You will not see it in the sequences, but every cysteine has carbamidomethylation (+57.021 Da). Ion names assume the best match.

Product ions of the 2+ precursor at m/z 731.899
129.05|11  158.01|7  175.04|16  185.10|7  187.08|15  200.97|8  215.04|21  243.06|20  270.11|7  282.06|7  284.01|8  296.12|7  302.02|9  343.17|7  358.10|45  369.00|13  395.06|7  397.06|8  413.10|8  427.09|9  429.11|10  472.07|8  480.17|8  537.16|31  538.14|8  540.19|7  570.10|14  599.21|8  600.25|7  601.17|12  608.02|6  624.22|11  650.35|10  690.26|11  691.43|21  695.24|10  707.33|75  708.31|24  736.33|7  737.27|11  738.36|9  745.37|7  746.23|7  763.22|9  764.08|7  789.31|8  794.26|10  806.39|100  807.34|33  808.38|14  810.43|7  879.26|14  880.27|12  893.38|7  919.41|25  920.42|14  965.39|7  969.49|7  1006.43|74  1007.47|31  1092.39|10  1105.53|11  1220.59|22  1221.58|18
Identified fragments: y8 = 806.39, y7 = 707.33, y10 = 1006.43, b3 = 358.10, y8 13C = 807.34, y10 13C = 1007.47, y5 = 537.16, y9 = 919.41, y7 13C = 708.31, y12 = 1220.59, a2 = 215.04, b2 = 243.06, y12 13C = 1221.58, y1 = 175.04, y9 13C = 920.42, y7-NH3 = 690.26, y11 = 1105.53, y6 = 650.35, a4 = 429.11, y4 = 480.17, y8-NH3 = 789.31, y5 13C = 538.14, b10-H2O = 965.39, y1-NH3 = 158.01
Possible identities:
- LEDVSIVGIGYAAR (confidence 99%)
Elemental formula: C65H107N17O21
Calculated mass: 1461.7827 Da
Intensity explained: 63%
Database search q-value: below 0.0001
Species: Trichodesmium erythraeum

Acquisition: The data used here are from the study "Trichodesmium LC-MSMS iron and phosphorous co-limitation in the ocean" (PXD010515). Sample: Trichodesmium erythraeum IMS101. Sample conditions: strain: IMS101. The digestion used trypsin. The measurements were made on Orbitrap Fusion. Fragment m/z values are accurate only to about 0.5.